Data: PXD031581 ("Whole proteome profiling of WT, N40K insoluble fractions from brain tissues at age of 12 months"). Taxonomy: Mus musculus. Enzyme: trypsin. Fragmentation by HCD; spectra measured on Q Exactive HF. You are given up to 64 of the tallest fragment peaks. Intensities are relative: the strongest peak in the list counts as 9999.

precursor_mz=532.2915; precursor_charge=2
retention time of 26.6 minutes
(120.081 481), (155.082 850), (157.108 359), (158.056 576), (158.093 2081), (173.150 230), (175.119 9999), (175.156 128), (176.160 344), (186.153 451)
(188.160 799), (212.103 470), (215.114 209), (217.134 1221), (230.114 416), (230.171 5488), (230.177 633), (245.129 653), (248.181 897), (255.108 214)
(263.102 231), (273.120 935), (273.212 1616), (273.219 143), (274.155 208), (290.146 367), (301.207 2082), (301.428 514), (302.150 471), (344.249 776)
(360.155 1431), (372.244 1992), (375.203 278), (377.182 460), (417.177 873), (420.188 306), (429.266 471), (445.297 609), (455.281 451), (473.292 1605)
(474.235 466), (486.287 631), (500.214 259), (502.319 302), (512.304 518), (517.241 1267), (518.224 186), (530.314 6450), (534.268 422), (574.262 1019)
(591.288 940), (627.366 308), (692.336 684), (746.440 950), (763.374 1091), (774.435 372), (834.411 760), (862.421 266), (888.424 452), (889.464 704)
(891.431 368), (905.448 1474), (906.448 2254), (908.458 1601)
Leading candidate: [+229.1629]-AATGPFDR (almost certain)
Modifications: a TMT 6/10/11-plex tag on the N-terminus
Precursor mass error: +2.2 ppm
Share of listed intensity explained: 77%
Bonds covered: 7 of 7
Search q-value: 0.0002
Protein match: Tropomodulin-2 (Tmod2, Q9JKK7)
Position in protein: 59-66
Protein's organism: Mus musculus
Identified fragments: 175.119 y1 +R | 290.146 y2 +D | 534.268 y4 +PF | 591.288 y5 +G | 692.336 y6 +T | 763.374 y7 +A | 301.207 b1 +[+229.1629]-A | 372.244 b2 +A | 473.292 b3 +T | 530.314 b4 +G | 627.366 b5 +P | 774.435 b6 +F | 889.464 b7 +D | 157.108 y1-H2O | 158.093 y1-NH3 | 273.120 y2-NH3 | 420.188 y3-NH3 | 517.241 y4-NH3 | 574.262 y5-NH3 | 455.281 b3-H2O | 512.304 b4-H2O | 273.212 a1 | 344.249 a2 | 445.297 a3 | 502.319 a4 | 746.440 a6 | 155.082 internal GP | 212.103 internal ATG-H2O | 217.134 internal PF-CO | 230.114 internal ATG | 245.129 internal PF | 263.102 internal FD | 302.150 internal GPF | 360.155 internal PFD | 417.177 internal GPFD | 120.081 imm F | 230.171 tag ion